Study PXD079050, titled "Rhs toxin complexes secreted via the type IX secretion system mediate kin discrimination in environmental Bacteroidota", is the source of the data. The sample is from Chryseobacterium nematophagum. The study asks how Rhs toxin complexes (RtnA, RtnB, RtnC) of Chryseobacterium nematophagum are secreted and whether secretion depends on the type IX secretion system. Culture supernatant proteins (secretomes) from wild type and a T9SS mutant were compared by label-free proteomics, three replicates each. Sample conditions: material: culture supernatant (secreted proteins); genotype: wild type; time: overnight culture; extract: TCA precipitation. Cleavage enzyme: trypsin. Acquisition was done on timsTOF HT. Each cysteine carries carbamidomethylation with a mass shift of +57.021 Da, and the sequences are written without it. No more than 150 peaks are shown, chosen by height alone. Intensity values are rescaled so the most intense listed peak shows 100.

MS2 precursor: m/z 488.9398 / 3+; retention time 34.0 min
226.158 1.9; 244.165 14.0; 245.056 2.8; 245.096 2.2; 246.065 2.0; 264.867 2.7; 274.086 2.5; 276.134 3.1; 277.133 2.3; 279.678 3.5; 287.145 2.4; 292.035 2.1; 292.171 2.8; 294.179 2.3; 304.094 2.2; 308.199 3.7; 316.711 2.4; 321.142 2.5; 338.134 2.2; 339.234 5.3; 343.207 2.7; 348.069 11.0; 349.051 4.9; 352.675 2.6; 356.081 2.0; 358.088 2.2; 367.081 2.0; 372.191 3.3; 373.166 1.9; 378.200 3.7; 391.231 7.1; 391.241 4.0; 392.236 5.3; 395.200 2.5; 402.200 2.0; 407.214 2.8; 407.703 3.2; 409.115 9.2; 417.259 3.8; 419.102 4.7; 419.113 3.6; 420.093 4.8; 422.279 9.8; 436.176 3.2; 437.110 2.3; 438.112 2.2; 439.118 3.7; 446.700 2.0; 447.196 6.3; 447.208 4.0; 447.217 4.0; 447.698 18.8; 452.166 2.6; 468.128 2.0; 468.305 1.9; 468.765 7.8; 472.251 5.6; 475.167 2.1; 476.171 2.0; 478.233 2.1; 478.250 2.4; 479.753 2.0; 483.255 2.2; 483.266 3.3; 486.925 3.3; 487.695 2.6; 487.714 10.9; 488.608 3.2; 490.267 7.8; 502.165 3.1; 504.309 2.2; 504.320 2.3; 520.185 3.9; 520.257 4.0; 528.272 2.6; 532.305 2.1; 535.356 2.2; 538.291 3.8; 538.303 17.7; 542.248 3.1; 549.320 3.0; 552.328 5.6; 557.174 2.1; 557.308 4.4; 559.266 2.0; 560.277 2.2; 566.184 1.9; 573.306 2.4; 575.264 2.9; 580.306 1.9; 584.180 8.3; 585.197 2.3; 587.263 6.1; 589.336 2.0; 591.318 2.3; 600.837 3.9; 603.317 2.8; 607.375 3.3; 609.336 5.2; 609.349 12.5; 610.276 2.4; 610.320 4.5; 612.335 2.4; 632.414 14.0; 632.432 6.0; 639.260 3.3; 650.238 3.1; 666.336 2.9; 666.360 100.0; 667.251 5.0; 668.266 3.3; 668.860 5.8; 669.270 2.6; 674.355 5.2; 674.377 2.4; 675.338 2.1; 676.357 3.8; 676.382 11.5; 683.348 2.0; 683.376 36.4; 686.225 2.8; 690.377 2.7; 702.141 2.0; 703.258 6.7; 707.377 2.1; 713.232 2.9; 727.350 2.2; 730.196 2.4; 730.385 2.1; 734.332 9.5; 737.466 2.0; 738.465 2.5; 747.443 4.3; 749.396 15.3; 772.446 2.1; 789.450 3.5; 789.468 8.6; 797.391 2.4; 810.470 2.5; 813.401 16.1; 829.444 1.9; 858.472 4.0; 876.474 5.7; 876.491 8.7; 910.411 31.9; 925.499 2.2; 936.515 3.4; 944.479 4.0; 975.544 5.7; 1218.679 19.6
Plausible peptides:
1. VFDKVEDPIKFK, 99%
Modified residues: none | Chemical formula: C70H109N15O19 | Calculated mass: 1463.8024 Da | Error: -3.3 ppm | Explained intensity: 17%
Ions assigned: y2+ 294.179 | y5-NH3++ 308.199 | y5++ 316.711 | y3+ 422.279 | b4-H2O+ 472.251 | precursor-NH3+++ 483.266 | y4+ 535.356 | y9++ 552.328 | b5+ 589.336 | y10-H2O++ 600.837 | y5+ 632.414 | y11-H2O++ 674.377 | y11++ 683.376 | y6+ 747.443 | y7-H2O+ 858.472 | y7+ 876.474 | y8+ 975.544 | y10+ 1218.679